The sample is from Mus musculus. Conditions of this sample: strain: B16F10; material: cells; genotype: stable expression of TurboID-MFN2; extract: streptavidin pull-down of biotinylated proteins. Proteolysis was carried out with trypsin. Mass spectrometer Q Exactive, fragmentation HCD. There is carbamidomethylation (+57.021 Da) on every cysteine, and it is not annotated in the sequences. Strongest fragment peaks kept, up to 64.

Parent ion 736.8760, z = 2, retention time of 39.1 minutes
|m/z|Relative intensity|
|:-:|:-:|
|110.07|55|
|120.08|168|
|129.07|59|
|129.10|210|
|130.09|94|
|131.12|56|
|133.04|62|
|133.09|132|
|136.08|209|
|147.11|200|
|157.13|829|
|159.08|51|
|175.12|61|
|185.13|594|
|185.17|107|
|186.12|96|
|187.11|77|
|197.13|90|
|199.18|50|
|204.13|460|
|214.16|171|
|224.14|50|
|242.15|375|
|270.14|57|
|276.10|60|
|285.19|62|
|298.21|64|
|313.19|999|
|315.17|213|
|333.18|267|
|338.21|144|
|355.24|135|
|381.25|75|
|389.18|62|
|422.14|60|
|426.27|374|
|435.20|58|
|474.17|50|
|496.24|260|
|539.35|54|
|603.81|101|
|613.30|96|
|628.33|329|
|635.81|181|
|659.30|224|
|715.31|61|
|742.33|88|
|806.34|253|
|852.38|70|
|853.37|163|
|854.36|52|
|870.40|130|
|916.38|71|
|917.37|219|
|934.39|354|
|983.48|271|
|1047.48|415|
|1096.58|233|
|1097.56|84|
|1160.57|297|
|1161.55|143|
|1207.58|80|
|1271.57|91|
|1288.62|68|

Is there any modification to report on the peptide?
Modified: yes (oxidation on M7).

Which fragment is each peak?
147.11: y1 +K
204.13: y2 +G
333.18: y3 +E
496.24: y4 +Y
659.30: y5 +Y
806.34: y6 +M(ox)
934.39: y7 +Q
1047.48: y8 +L
1160.57: y9 +L
1288.62: y10 +Q
185.13: b2 +AL
313.19: b3 +Q
426.27: b4 +L
539.35: b5 +L
129.10: y1-H2O
130.09: y1-NH3
186.12: y2-H2O
187.11: y2-NH3
315.17: y3-H2O
870.40: y7-CH4SO
916.38: y7-H2O
917.37: y7-NH3
983.48: y8-CH4SO
635.81: y10-H2O^2
157.13: a2
285.19: a3
214.16: int(LQ-CO)
242.15: int(LQ)
276.10: int(QM(ox))
355.24: int(LQL)
389.18: int(LQM(ox))
474.17: int(M(ox)YY)
136.08: imm. Y

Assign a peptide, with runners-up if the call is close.
ALQLLQM(ox)YYEGK (high, 99%)

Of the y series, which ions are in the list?
y1, y2, y3, y4, y5, y6, y7, y8, y9 and y10.

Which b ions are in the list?
b2, b3, b4 and b5.

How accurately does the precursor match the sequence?
The computed m/z is 736.8763; the error is therefore -0.4 ppm.